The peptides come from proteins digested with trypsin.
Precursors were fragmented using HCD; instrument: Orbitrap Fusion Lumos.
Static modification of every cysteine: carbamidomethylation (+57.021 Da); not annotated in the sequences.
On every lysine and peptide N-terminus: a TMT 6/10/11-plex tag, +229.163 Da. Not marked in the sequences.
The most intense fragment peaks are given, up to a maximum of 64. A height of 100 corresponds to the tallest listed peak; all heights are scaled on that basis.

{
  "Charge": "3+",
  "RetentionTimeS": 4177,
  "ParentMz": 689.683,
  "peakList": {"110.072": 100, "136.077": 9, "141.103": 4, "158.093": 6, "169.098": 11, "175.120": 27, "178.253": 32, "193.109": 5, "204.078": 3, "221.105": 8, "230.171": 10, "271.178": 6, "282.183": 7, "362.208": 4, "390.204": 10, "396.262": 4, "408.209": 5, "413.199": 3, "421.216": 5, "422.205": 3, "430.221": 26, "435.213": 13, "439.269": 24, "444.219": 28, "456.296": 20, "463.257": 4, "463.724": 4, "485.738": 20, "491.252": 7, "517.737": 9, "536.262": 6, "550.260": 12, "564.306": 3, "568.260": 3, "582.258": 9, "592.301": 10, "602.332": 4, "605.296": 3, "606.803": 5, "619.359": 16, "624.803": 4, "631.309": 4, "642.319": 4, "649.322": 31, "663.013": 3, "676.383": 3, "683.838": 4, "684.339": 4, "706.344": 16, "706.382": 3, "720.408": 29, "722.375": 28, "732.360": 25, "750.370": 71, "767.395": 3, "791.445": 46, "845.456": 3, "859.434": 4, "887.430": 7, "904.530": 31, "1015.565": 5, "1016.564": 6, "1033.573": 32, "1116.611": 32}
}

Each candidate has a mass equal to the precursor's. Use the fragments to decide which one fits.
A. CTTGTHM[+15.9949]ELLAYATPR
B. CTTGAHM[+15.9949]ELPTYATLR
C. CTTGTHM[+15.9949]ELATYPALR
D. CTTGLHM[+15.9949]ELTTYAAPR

Best fit: C
Tally of matched b and y ions: 13 for A, 5 for B, 16 for C and 5 for D.

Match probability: 99%
Fragment assignments: 175.120 -> y1 +R, 456.296 -> y4 +PAL, 619.359 -> y5 +Y, 720.408 -> y6 +T, 791.445 -> y7 +A, 904.530 -> y8 +L, 1033.573 -> y9 +E, 390.204 -> b1 +C, 491.252 -> b2 +T, 592.301 -> b3 +T, 649.322 -> b4 +G, 750.370 -> b5 +T, 887.430 -> b6 +H, 444.219 -> b6++, 517.737 -> b7++ +M[+15.9949], 582.258 -> b8++ +E, 158.093 -> y1-NH3, 271.178 -> y2-NH3, 439.269 -> y4-NH3, 602.332 -> y5-NH3, 1015.565 -> y9-H2O, 1116.611 -> y10-CH4SO, 631.309 -> b4-H2O, 732.360 -> b5-H2O, 435.213 -> b6-H2O++, 362.208 -> a1, 463.257 -> a2, 564.306 -> a3, 722.375 -> a5, 859.434 -> a6, 141.103 -> int. PA-CO, 169.098 -> int. PA, 282.183 -> int. PAL, 110.072 -> Imm-H, 136.077 -> Imm-Y, 230.171 -> whole tag, 1016.564 -> y9-H2O iso1